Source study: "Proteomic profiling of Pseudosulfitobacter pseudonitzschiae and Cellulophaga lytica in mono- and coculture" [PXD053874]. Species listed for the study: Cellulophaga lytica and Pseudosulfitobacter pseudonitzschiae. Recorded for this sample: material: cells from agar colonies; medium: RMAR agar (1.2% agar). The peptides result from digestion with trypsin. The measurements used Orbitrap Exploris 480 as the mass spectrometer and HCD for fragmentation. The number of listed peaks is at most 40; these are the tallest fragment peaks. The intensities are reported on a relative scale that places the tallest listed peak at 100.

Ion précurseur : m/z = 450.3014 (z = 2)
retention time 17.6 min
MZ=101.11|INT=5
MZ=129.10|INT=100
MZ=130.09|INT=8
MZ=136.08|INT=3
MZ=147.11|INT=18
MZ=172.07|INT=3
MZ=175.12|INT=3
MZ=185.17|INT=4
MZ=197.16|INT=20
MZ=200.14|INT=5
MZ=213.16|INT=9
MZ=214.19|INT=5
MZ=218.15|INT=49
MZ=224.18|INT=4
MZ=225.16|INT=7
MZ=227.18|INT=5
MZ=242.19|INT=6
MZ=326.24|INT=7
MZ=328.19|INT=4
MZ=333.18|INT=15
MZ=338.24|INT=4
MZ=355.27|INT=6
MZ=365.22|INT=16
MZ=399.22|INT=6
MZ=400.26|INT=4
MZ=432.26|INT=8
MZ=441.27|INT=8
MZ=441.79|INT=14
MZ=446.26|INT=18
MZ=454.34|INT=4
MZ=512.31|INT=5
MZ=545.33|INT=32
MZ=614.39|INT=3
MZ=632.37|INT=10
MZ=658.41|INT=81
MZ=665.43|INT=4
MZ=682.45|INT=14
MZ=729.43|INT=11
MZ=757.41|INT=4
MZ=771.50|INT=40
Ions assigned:
- 147.11: y1
- 218.15: y2
- 333.18: y3
- 446.26: y4
- 545.33: y5
- 658.41: y6
- 771.50: y7
- 242.19: b2
- 355.27: b3
- 454.34: b4
- 682.45: b6
- 129.10: y1-H2O
- 130.09: y1-NH3
- 200.14: y2-H2O
- 224.18: b2-H2O
- 225.16: b2-NH3
- 338.24: b3-NH3
- 665.43: b6-NH3
- 101.11: a1
- 214.19: a2
- 441.79: precursor-NH3²⁺
- 185.17: internal-IV-CO
- 213.16: internal-IV
- 227.18: internal-II
- 326.24: internal-IIV
- 328.19: internal-VLD
- 399.22: internal-VLDA
- 441.27: internal-IVLD
Top hit: KIIVLDAK (prob. 0.99)
PTMs: none | Calculated mass: 898.5852 Da | Intensity explained: 84% | Bond coverage: 7 of 7 | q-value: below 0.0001 | Source protein: prolyl oligopeptidase (Celly_1179, F0RG41) | Protein positions: 173-180 | Observed mass: 898.588 Da | Stretches of unproven order: none